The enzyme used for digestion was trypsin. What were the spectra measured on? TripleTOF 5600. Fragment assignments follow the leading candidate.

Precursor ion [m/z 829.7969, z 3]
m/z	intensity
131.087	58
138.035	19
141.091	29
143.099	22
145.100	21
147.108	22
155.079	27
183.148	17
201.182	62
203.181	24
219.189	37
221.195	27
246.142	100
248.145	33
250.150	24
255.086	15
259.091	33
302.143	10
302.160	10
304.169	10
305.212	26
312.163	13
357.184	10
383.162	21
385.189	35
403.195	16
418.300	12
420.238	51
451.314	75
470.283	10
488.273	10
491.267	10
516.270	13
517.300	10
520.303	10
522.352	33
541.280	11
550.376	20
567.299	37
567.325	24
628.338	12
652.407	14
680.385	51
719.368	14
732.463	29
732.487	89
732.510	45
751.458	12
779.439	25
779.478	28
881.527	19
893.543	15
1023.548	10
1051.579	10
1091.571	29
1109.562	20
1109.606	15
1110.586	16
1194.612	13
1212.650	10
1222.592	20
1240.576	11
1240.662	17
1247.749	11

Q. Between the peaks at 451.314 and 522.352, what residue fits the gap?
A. The gap amounts to 71.038; the matching residue is alanine (A) at residue mass 71.037.

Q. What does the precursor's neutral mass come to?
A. 2486.369 Da. Working: subtract the proton mass 1.00728 from the m/z, then multiply by 3.

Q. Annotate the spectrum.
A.
451.31 y1
522.35 y2
732.49 y4
1247.75 y9
420.24 b1
567.30 b2
680.39 b3
779.44 b4
1109.56 b7
1091.57 b7-H2O
1222.59 b8-H2O
652.41 a3
751.46 a4
403.20 int PGFT
305.21 whole tag

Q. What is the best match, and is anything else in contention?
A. [iTRAQ8plex]-DFLVNESMPGFTLPLAK[iTRAQ8plex]
Certainty: 99%
Other contenders: none in contention

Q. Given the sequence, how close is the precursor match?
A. The calculated value is m/z 829.7974, and the resulting error is -0.6 ppm.

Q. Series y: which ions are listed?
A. y1, y2, y4 and y9.

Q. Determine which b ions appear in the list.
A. b1, b2, b3, b4 and b7.

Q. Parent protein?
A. PWWP domain-containing protein (Ahy_B05g074535, A0A444YZ68), residues 282 to 298.